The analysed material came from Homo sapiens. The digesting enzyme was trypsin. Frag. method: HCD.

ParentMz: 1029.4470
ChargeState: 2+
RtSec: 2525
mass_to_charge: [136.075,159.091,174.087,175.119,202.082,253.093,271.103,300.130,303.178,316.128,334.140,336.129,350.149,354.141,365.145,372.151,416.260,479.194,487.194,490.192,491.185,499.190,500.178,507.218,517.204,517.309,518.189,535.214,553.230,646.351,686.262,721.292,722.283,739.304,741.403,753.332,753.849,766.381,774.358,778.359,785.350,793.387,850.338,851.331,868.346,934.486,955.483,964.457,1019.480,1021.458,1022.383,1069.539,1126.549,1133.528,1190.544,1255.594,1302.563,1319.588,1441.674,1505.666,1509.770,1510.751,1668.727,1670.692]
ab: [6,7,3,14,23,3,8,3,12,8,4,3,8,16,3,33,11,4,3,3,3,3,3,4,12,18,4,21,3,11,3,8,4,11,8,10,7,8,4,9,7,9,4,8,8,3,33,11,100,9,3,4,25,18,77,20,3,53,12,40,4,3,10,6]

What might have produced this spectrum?
NSSTYWEGNPEM(+15.99)ETLQR (confidence 0.99)

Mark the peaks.
175.119 is y1, 303.178 is y2, 416.260 is y3, 517.309 is y4, 646.351 is y5, 793.387 is y6, 1019.480 is y8, 1133.528 is y9, 1190.544 is y10, 1319.588 is y11, 1505.666 is y12, 753.332 is y12++, 1668.727 is y13, 202.082 is b2, 553.230 is b5, 739.304 is b6, 868.346 is b7, 955.483 is y8-CH4SO, 1126.549 is y10-CH4SO, 1255.594 is y11-CH4SO, 1302.563 is y11-NH3, 1441.674 is y12-CH4SO, 271.103 is b3-H2O, 372.151 is b4-H2O, 535.214 is b5-H2O, 721.292 is b6-H2O, 722.283 is b6-NH3, 850.338 is b7-H2O, 1022.383 is b9-NH3, 174.087 is a2, 316.128 is internal WE, 350.149 is internal YW, 479.194 is internal YWE, 487.194 is internal WEGN, 136.075 is Y immonium, 159.091 is W immonium

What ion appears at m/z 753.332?
m/z 753.332 corresponds to y12++, i.e. the last 12 residues (WEGNPEMETLQR), charge 2+.

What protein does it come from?
Threonine--tRNA ligase 2, cytoplasmic (TARS3, A2RTX5), residues 359 to 375.

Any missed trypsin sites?
Missed sites: 0.

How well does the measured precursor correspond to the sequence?
With a calculated m/z of 1029.4471, the error comes to -0.1 ppm.